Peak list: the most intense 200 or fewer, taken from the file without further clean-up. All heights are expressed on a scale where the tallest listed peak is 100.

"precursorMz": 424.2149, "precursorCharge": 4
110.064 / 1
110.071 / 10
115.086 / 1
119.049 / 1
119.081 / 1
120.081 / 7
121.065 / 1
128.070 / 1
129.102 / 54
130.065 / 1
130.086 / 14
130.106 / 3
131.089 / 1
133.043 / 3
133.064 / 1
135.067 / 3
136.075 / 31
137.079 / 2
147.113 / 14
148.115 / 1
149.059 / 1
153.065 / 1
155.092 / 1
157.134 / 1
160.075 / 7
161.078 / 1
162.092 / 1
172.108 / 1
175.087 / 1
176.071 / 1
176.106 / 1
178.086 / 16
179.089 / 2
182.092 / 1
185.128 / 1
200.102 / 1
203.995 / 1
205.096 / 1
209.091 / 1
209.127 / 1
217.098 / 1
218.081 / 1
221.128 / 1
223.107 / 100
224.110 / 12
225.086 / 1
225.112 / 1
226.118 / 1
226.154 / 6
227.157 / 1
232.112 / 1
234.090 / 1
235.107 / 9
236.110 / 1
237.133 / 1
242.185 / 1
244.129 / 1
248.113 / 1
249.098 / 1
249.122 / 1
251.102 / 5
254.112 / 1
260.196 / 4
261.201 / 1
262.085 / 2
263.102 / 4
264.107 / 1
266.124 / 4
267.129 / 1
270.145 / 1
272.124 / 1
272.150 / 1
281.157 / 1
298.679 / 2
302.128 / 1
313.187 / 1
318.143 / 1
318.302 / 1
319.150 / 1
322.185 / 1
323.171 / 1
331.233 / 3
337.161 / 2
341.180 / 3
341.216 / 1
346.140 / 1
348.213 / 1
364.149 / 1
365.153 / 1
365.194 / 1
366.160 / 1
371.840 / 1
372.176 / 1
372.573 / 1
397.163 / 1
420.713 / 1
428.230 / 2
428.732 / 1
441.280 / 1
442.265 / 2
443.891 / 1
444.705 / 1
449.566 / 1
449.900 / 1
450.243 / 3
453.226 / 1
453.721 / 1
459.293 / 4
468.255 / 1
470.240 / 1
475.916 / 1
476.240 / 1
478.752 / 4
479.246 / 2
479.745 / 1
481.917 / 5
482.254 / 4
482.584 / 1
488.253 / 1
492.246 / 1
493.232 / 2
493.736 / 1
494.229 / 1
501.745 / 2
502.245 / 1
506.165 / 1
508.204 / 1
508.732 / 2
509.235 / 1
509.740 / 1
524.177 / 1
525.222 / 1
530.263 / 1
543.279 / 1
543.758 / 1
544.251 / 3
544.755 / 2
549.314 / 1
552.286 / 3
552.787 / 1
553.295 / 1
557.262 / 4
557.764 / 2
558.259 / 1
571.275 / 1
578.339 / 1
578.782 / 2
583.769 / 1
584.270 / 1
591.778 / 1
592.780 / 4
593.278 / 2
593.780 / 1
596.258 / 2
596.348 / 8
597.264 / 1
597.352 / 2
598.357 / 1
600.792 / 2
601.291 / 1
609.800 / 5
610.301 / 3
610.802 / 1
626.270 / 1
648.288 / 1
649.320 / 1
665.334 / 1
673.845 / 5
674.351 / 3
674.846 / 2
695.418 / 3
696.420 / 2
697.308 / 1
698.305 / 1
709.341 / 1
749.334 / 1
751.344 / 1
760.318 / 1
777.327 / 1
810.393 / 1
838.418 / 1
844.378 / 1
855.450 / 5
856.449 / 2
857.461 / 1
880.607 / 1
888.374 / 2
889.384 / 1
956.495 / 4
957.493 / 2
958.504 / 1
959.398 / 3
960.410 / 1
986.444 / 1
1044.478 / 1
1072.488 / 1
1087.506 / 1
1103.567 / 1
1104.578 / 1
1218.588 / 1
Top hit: SYPKDFTC[Carbamidomethyl]VHQALK
Est. probability: 99%
PTMs: carbamidomethylation on C8
Precursor mass error: +0.7 ppm
Order taken from the database: S1-Y2
Fragment annotation:
147.113,y1
260.196,y2
331.233,y3
459.293,y4
596.348,y5
298.679,y5^2
695.418,y6
348.213,y6^2
855.450,y7
428.230,y7^2
956.495,y8
478.752,y8^2
1103.567,y9
552.286,y9^2
1218.588,y10
609.800,y10^2
673.845,y11^2
449.566,y11^3
481.917,y12^3
251.102,b2
129.102,y1-H2O
130.086,y1-NH3
242.185,y2-H2O
441.280,y4-H2O
442.265,y4-NH3
838.418,y7-NH3
470.240,y8-NH3^2
543.279,y9-H2O^2
600.792,y10-H2O^2
665.334,y11-NH3^2
223.107,a2
157.134,int AL-CO
172.108,int QA-CO
185.128,int AL
200.102,int QA
221.128,int FT-CO
226.154,int PK
234.090,int TC[Carbamidomethyl]-CO
235.107,int DF-CO
237.133,int VH
244.129,int KD
249.122,int FT
262.085,int TC[Carbamidomethyl]
263.102,int DF
266.124,int HQ
313.187,int QAL
337.161,int HQA
341.180,int PKD
346.140,int DFT-H2O
364.149,int DFT
365.194,int VHQ
397.163,int C[Carbamidomethyl]VH
450.243,int HQAL
488.253,int PKDF
492.246,int KDFT
524.177,int DFTC[Carbamidomethyl]
525.222,int C[Carbamidomethyl]VHQ
110.071,H immonium
120.081,F immonium
133.043,C(cam) immonium
136.075,Y immonium
130.106,y1-H2O M+1
131.089,y1-NH3 M+1
137.079,Y immonium M+1
148.115,y1 M+1
224.110,a2 M+1
225.112,a2 M+2
227.157,int PK M+1
236.110,int DF-CO M+1
261.201,y2 M+1
264.107,int DF M+1
267.129,int HQ M+1
428.732,y7^2 M+1
449.900,y11^3 M+1
482.254,y12^3 M+1
482.584,y12^3 M+2
552.787,y9^2 M+1
597.352,y5 M+1
598.357,y5 M+2
601.291,y10-H2O^2 M+1
610.301,y10^2 M+1
610.802,y10^2 M+2
674.351,y11^2 M+1
696.420,y6 M+1
856.449,y7 M+1
957.493,y8 M+1
958.504,y8 M+2
1104.578,y9 M+1

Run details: Species of origin: Homo sapiens. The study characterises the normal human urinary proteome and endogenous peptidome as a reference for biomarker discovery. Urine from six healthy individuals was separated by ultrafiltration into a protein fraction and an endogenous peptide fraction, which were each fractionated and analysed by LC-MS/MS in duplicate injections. The experiment used HCD for fragmentation.